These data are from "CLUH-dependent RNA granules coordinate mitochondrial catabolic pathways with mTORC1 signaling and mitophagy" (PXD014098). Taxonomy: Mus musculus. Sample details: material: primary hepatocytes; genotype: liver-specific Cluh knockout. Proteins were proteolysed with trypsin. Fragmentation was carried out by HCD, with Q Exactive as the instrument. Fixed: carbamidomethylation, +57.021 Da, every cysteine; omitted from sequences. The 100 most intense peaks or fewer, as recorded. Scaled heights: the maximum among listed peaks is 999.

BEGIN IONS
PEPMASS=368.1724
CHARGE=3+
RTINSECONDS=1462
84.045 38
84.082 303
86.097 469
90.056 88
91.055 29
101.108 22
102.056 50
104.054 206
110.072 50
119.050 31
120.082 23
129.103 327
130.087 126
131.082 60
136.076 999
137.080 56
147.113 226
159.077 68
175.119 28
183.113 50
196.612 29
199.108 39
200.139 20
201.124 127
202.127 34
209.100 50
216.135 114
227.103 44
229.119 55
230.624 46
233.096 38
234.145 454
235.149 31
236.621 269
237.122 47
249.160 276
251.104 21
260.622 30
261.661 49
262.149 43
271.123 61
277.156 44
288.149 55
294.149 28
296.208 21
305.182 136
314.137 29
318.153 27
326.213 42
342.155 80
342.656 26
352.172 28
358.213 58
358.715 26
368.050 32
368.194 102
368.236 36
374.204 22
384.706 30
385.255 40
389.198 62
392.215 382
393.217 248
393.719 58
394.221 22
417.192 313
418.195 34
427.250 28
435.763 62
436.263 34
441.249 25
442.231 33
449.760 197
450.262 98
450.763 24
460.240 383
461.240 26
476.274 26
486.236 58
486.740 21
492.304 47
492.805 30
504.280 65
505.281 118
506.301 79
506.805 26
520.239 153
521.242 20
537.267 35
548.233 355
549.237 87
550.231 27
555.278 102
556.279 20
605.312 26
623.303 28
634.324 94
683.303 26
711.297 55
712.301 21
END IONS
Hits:
1. MREMYSASK [very strong]
Mods: none | Formula: C45H75N13O15S2 | Matched intensity: 55% | Bond coverage: 8 of 8 | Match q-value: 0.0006 | Observed mass: 1101.495 Da | Order not shown by the fragments: none
Peak assignments: {"84.045": "immonium E-H2O", "84.082": "immonium K-NH3", "101.108": "immonium K", "102.056": "immonium E", "104.054": "immonium M", "129.103": "y1-H2O", "130.087": "y1-NH3", "131.082": "int SA-CO", "136.076": "immonium Y", "137.080": "immonium Y M+1", "147.113": "y1", "159.077": "int SA", "196.612": "y4++", "209.100": "b3++", "216.135": "y2-H2O", "234.145": "y2", "235.149": "y2 M+1", "251.104": "int YS", "271.123": "b2-NH3", "288.149": "b2", "305.182": "y3", "374.204": "y4-H2O", "389.198": "a3", "392.215": "y4", "417.192": "b3", "418.195": "b3 M+1", "486.236": "y8++", "486.740": "y8++ M+1", "520.239": "a4", "521.242": "a4 M+1", "537.267": "y5-H2O", "548.233": "b4", "549.237": "b4 M+1", "555.278": "y5", "556.279": "y5 M+1", "683.303": "a5", "711.297": "b5", "712.301": "b5 M+1"}